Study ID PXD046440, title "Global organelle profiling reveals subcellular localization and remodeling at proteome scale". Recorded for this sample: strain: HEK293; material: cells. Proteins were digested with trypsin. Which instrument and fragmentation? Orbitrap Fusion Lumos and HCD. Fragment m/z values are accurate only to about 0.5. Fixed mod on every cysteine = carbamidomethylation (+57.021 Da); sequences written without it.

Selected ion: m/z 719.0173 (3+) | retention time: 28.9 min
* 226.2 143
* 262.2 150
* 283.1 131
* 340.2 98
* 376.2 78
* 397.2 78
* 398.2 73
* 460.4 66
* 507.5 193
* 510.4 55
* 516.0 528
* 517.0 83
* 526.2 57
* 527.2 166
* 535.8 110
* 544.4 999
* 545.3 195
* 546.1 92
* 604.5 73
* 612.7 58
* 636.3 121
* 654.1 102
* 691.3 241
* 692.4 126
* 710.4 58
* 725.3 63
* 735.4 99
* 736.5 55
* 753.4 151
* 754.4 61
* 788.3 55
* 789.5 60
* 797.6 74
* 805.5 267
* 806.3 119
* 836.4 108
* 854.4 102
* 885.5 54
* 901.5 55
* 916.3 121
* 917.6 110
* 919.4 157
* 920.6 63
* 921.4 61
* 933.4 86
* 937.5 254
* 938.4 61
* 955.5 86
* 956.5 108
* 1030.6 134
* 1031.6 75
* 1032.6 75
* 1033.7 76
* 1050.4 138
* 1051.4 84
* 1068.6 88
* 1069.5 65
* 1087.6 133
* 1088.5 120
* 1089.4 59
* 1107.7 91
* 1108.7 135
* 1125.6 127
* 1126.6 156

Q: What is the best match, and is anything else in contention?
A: ESVNSHVTTLGPQNFPANDK
Reliability: 0.99

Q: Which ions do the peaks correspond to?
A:
262.2: y2
376.2: y3
691.3: y6
805.5: y7
933.4: y8
1030.6: y9
516.0: y9++
1087.6: y10
753.4: b7
854.4: b8
955.5: b9
1068.6: b10
1125.6: b11
636.3: b6-H2O
735.4: b7-H2O
836.4: b8-H2O
937.5: b9-H2O
797.6: b15-H2O++
544.4: y5 or y10++
692.4: y6 iso1
736.5: b7-H2O iso1
754.4: b7 iso1
806.3: y7 iso1
938.4: b9-H2O iso1
1031.6: y9 iso1
1069.5: b10 iso1

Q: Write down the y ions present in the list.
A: y2, y3, y6, y7, y8, y9 and y10.